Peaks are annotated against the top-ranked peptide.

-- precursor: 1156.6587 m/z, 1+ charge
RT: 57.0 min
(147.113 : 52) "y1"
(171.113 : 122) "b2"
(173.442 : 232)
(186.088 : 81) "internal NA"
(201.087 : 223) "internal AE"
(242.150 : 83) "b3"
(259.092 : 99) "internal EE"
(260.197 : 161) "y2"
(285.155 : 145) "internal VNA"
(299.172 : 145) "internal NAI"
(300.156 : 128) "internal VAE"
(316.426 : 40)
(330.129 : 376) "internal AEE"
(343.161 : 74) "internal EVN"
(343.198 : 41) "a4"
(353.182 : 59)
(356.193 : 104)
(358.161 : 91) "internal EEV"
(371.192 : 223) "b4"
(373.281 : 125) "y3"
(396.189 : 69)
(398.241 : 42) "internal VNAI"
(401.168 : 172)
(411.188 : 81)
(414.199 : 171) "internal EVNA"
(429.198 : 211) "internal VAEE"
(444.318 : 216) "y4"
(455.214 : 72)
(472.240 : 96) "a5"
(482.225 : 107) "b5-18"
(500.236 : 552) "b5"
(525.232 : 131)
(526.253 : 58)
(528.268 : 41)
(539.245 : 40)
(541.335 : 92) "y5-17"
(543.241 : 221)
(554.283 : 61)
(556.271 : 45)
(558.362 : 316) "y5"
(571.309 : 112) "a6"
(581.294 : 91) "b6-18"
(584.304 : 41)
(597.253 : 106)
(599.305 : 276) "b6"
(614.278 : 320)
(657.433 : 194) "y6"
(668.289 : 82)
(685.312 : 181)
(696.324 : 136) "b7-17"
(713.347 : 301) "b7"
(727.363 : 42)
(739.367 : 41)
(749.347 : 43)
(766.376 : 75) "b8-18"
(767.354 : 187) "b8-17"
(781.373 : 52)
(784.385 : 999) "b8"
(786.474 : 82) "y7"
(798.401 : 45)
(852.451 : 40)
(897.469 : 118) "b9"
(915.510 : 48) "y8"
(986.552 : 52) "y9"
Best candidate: AVAEEVNAILK
Conf.: 0.99
Chemical formula: C51H89N13O17
Calculated mass: 1155.6499 Da
Observed mass: 1155.651 Da
Stretches of unproven order: A1-V2

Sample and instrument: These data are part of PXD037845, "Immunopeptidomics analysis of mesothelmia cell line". Sample organism: Homo sapiens. No enzymatic digestion preceded the measurement of these peptides. Note that the instrument was Orbitrap Fusion.